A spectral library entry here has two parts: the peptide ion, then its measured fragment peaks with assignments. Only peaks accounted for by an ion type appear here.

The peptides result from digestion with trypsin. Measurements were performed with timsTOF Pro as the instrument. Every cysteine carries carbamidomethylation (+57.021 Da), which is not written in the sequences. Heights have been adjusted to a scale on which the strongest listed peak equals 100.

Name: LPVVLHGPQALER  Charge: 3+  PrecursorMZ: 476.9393
296.192 [4](internal PVV) 350.213 [4](internal VLH)
399.235 [3](y3-H2O) 417.233 [4](y3)
445.232 [3](y8-H2O^2) 454.237 [24](y8^2)
488.275 [26](y4) 510.774 [7](y9^2)
560.309 [17](y10^2) 599.304 [6](y5-NH3)
616.329 [11](y5) 696.364 [5](y6-NH3)
713.387 [32](y6) 753.384 [7](y7-NH3)
770.408 [100](y7) 907.465 [31](y8)
1020.545 [19](y9) 1119.609 [5](y10)
Assignment confidence: 0.90